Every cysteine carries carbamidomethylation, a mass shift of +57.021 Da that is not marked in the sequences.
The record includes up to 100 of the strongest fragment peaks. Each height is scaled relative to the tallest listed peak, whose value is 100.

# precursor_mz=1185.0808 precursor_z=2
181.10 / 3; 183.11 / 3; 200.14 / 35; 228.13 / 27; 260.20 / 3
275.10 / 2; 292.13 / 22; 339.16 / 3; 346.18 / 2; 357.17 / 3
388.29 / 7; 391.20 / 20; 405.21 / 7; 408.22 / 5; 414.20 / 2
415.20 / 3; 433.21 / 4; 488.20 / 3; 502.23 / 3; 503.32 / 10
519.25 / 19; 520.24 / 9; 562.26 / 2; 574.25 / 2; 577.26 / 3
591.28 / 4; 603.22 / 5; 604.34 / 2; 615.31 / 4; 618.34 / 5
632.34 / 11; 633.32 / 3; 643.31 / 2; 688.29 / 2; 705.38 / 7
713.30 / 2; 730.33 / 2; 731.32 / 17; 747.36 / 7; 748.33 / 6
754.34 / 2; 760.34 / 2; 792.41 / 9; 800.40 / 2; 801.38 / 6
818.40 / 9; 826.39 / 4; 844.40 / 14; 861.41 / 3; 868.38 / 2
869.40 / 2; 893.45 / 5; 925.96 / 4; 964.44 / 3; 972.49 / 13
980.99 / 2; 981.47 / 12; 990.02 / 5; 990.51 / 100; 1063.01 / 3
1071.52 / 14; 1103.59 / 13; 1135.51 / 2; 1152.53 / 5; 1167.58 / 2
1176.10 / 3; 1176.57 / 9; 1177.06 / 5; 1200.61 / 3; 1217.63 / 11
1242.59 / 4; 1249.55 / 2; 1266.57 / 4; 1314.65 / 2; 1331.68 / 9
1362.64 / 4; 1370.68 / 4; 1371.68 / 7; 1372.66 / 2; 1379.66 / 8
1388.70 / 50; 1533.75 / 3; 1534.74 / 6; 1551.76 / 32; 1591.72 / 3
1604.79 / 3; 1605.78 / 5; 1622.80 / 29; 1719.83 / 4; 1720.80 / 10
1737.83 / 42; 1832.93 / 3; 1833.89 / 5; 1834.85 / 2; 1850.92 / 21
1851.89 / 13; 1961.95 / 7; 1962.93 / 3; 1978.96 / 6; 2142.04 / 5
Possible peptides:
#1 NIYQIDAYGNNLPTSSDDKIK, probability 0.99
Calculated monoisotopic mass: 2368.1547 Da
Error: -3.2 ppm
Matched intensity: 82%
Source protein: Outer membrane protein beta-barrel domain-containing protein (PBR_0800, D8E0H5)
Residues: 436-456
Organism: Segatella baroniae
Measured neutral mass: 2368.147 Da
Order not shown by the fragments: N1-I2, I20-K21
Interpreted peaks: 200.14: a2 | 228.13: b2 | 260.20: y2 | 292.13: int(YQ) | 357.17: int(QID) | 388.29: y3 | 391.20: b3 | 405.21: int(IYQ) | 488.20: int(PTSSD) | 502.23: b4-NH3 | 503.32: y4 | 519.25: b4 | 520.24: int(YQID) | 603.22: int(PTSSDD) | 604.34: a5 | 615.31: b5-NH3 | 618.34: y5 | 632.34: b5 | 705.38: y6 | 747.36: b6 | 792.41: y7 | 800.40: b7-H2O | 801.38: b7-NH3 | 818.40: b7 | 893.45: y8 | 925.96: y17++ | 964.44: b8-NH3 | 972.49: y9-H2O | 980.99: y18-H2O++ | 981.47: b8 | 990.51: y9 | 1063.01: y19-NH3++ | 1071.52: y19++ | 1103.59: y10 | 1135.51: b10-NH3 | 1152.53: b10 | 1176.57: parent-NH3++ | 1200.61: y11-NH3 | 1217.63: y11 | 1249.55: b11-NH3 | 1266.57: b11 | 1314.65: y12-NH3 | 1331.68: y12 | 1370.68: y13-H2O | 1371.68: y13-NH3 | 1379.66: b12 | 1388.70: y13 | 1533.75: y14-H2O | 1534.74: y14-NH3 | 1551.76: y14 | 1604.79: y15-H2O | 1605.78: y15-NH3 | 1622.80: y15 | 1719.83: y16-H2O | 1720.80: y16-NH3 | 1737.83: y16 | 1833.89: y17-NH3 | 1850.92: y17 | 1961.95: y18-NH3 | 1978.96: y18 | 2142.04: y19

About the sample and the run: The sample was prepared from Segatella baroniae B14. The sample: strain: B14; material: cells; medium: M2-B. Proteins were proteolysed with trypsin. MS2 spectra: HCD, acquired on Q Exactive HF.